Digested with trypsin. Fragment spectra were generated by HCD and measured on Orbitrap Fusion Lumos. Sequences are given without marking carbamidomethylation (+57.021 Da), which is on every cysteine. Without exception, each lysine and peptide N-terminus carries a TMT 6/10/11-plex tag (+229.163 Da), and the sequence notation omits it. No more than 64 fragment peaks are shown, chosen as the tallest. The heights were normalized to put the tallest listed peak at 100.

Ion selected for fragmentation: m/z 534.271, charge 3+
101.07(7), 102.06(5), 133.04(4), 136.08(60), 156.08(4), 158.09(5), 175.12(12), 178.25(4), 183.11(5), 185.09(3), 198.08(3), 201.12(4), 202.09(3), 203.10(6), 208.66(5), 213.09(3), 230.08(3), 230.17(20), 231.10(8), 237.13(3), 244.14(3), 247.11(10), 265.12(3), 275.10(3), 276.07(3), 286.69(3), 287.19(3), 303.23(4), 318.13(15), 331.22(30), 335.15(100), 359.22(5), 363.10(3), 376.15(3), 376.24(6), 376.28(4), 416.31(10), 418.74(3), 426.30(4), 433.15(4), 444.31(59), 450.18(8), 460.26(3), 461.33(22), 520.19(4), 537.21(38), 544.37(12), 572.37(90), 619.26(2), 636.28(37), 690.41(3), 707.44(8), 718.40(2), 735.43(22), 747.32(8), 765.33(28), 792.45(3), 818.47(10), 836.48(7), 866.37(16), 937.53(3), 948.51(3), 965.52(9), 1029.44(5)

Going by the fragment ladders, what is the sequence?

The precursor's neutral mass is 1599.791 Da, given m/z 534.271 and charge 3+.

y series, C-terminal residue first, counted from water plus a proton (19.018):
y1 175.12: +156.10 = R
y2 335.15: +160.03 = C(+57.02)
y3 450.18: +115.03 = D
y4 537.21: +87.03 = S
y5 636.28: +99.07 = V
y6 765.33: +129.05 = E
y7 866.37: +101.04 = T
y8 1029.44: +163.07 = Y
MH+ - last y ion: 571.36 = tentatively R + W, after taking off the terminal +229.16, order unknown

b ions, from the N-terminus, starting at a proton (1.007):
b1 331.22: +330.21 = T with the terminal +229.16
b2 444.31: +113.09 = L/I
b3 572.37: +128.06 = Q
b4 735.43: +163.06 = Y
b5 836.48: +101.05 = T
b6 965.52: +129.04 = E

The matched peptide reads TIQYTEVSDCR and has a calculated mass of 1599.777 Da. The mass differences alone cannot distinguish L from I.

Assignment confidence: 99%
Assignments:
- 101.07: Imm-Q
- 102.06: Imm-E
- 133.04: Imm-C(cam)
- 136.08: Imm-Y
- 158.09: y(1)-NH3
- 175.12: y(1)
- 203.10: int. TE-CO
- 213.09: int. TE-H2O
- 230.17: intact tag
- 231.10: int. TE
- 237.13: int. YT-CO
- 247.11: int. YT-H2O
- 265.12: int. YT
- 276.07: int. DC
- 303.23: a(1)
- 318.13: y(2)-NH3
- 331.22: b(1)
- 335.15: y(2)
- 363.10: int. SDC
- 416.31: a(2)
- 426.30: b(2)-H2O
- 433.15: y(3)-NH3
- 444.31: b(2)
- 450.18: y(3)
- 520.19: y(4)-NH3
- 537.21: y(4)
- 544.37: a(3)
- 572.37: b(3)
- 619.26: y(5)-NH3
- 636.28: y(5)
- 707.44: a(4)
- 718.40: b(4)-NH3
- 735.43: b(4)
- 747.32: y(6)-H2O
- 765.33: y(6)
- 818.47: b(5)-H2O
- 836.48: b(5)
- 866.37: y(7)
- 937.53: a(6)
- 965.52: b(6)
- 1029.44: y(8)